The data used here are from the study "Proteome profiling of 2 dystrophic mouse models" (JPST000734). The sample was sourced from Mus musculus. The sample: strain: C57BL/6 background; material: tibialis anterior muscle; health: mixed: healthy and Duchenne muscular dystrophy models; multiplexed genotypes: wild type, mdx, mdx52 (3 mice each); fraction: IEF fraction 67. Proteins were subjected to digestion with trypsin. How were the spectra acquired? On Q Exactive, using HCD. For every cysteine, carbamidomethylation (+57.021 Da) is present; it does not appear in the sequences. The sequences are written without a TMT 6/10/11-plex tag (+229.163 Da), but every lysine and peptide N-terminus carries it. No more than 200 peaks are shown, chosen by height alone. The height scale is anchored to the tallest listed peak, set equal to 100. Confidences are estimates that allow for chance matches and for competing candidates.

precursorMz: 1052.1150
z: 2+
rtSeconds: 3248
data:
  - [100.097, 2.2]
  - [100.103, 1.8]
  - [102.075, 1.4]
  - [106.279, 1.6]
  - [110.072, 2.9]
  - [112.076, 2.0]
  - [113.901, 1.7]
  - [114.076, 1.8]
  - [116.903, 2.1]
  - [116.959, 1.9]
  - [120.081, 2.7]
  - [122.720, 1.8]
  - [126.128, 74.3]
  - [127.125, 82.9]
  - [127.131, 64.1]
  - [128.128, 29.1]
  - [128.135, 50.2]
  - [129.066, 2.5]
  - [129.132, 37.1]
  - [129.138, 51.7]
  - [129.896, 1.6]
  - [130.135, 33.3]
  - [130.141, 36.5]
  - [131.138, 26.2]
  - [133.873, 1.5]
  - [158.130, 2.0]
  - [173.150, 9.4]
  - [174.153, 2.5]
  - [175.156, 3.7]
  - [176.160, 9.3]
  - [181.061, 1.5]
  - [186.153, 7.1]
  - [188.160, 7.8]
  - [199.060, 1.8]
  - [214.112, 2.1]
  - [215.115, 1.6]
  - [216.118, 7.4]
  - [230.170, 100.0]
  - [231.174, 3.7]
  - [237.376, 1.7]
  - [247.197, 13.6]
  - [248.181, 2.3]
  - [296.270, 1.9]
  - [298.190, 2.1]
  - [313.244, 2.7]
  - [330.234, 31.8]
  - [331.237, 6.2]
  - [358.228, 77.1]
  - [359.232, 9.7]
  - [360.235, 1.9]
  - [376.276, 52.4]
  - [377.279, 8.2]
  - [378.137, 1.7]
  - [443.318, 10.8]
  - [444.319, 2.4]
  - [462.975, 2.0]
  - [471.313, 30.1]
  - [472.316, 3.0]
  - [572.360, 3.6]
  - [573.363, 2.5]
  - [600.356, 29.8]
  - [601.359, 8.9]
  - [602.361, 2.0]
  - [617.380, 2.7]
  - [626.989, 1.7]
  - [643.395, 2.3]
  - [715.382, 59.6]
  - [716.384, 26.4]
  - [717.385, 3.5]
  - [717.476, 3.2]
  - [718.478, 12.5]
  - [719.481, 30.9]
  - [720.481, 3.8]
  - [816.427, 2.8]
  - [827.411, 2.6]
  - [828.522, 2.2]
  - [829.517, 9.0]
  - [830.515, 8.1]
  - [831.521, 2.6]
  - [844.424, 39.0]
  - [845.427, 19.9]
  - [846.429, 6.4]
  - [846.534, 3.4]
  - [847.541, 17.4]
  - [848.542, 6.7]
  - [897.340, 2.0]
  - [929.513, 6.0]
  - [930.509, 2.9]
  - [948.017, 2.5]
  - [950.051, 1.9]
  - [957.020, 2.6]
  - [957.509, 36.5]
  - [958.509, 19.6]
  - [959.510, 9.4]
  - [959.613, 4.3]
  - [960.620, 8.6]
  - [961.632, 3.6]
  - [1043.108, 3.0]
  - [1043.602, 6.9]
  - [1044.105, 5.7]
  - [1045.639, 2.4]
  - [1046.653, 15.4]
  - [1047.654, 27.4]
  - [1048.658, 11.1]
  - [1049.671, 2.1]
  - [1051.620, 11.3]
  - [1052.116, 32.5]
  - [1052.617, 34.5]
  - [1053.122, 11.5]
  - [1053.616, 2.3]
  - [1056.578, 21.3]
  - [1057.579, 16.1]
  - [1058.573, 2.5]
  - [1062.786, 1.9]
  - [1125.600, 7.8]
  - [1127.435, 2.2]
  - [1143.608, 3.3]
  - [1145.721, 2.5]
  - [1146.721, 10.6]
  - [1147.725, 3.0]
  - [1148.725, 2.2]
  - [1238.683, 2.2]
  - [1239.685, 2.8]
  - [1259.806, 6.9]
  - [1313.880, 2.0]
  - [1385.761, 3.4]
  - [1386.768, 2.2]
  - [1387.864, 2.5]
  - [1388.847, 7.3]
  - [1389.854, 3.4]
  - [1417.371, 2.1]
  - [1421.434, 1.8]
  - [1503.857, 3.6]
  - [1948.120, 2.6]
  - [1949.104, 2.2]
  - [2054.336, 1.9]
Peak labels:
ion	m/z
cleaved tag	230.170
reporter ion	127.125
b1	358.228
reporter ion	126.128
reporter ion	127.131
b4	715.382
y1	376.276
reporter ion	129.138
reporter ion	128.135
b5	844.424
reporter ion	129.132
reporter ion	130.141
b6	957.509
reporter ion	130.135
a1	330.234
b2	471.313
b3	600.356
reporter ion	128.128
b4 M+1	716.384
reporter ion	131.138
b5 M+1	845.427
b6 M+1	958.509
a2	443.318
b1 M+1	359.232
b6 M+2	959.510
b3 M+1	601.359
y1 M+1	377.279
p-NH3(2+)	1043.602
b5 M+2	846.429
a1 M+1	331.237
a6	929.513
p-NH3(2+) M+1	1044.105
cleaved tag M+1	231.174
y9	1503.857
a3	572.360
b4 M+2	717.385
p-H2O(2+)	1043.108
b2 M+1	472.316
a6 M+1	930.509
a5	816.427
a3 M+1	573.363
a2 M+1	444.319
b3 M+2	602.361
b1 M+2	360.235
Best candidate: QLEDELAT(-h2o)MQKK (confidence 0.80)
Neutral mass: 2102.215 Da